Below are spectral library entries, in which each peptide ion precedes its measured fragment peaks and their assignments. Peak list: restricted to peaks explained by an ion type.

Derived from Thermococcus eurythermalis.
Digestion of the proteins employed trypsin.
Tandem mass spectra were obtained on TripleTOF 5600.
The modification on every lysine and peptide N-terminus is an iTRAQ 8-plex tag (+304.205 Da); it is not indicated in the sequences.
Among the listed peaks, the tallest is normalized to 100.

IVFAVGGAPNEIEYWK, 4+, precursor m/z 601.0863
136.073	45	Imm-Y
159.090	38	Imm-W
341.147	54	int(PNE)
418.293	100	b1
451.315	57	y1
454.228	10	int(PNEI)
517.362	77	b2
636.443	12	a3
637.410	15	y2
664.443	16	b3
735.474	59	b4
800.465	12	y3
1019.624	21	b8
Chance of being right: 99%